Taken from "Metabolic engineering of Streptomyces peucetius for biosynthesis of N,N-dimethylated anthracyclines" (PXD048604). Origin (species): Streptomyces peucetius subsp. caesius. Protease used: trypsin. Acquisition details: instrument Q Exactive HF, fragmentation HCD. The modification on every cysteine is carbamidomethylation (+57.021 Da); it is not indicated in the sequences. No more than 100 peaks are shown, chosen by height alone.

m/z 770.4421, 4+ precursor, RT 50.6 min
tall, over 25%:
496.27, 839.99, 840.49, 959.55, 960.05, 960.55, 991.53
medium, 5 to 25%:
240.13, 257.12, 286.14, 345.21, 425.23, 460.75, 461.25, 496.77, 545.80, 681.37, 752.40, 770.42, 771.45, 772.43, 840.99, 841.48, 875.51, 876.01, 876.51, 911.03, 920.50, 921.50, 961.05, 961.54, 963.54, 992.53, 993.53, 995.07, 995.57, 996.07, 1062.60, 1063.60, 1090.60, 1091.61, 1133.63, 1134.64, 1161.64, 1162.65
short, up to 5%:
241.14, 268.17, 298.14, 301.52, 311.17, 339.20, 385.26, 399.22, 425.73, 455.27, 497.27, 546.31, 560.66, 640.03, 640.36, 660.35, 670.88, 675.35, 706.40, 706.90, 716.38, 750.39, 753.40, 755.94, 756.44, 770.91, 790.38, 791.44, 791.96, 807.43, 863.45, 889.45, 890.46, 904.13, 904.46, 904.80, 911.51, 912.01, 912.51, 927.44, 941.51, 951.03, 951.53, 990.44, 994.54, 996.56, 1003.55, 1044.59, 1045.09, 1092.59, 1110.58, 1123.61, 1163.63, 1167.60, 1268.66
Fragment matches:
- internal APA, 240.13
- internal APA iso1, 241.14
- internal VAP, 268.17
- internal PEA, 298.14
- internal APAA, 311.17
- internal PAAV, 339.20
- y3, 385.26
- b8^2, 425.23
- b8^2 iso1, 425.73
- b4, 455.27
- b9^2, 460.75
- b9^2 iso1, 461.25
- b10^2, 496.27
- b10^2 iso1, 496.77
- b10^2 iso2, 497.27
- b11^2, 545.80
- b11^2 iso1, 546.31
- y19^3, 640.03
- y12^2, 670.88
- b6, 681.37
- y13^2, 706.40
- y13^2 iso1, 706.90
- b7, 752.40
- b7 iso1, 753.40
- y14^2, 755.94
- y14^2 iso1, 756.44
- y16^2, 839.99
- y16^2 iso1, 840.49
- y16^2 iso2, 840.99
- y16^2 iso3, 841.48
- y17^2, 875.51
- y17^2 iso1, 876.01
- y17^2 iso2, 876.51
- y18^2, 911.03
- b20-H2O^2, 911.51
- b20-H2O^2 iso1, 912.01
- b20-H2O^2 iso2, 912.51
- b9, 920.50
- b9 iso1, 921.50
- y19-NH3^2, 951.03
- y8-NH3, 951.53
- y19^2, 959.55
- y19^2 iso1, 960.05
- y19^2 iso2, 960.55
- y19^2 iso3, 961.05
- a10, 963.54
- b10, 991.53
- b10 iso1, 992.53
- b10 iso2, 993.53
- b10 iso3, 994.54
- y20^2, 995.07
- y20^2 iso1, 995.57
- y20^2 iso2, 996.07
- y21^2, 1044.59
- y21^2 iso1, 1045.09
- a11, 1062.60
- a11 iso1, 1063.60
- b11, 1090.60
- y10-NH3, 1123.61
- b12, 1161.64
- b12 iso1, 1162.65
Best match: AVQRPEAPAAVAPAAPAVATVTAQAERVPLR (90%)
PTMs: none; Theoretical neutral mass: 3077.7098 Da; Precursor mass error: +9.6 ppm; Explained intensity: 83%; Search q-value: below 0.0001; Residues the ladder does not order: A1-R4, P5-E6, P16-A17, T20-V28, P29-R31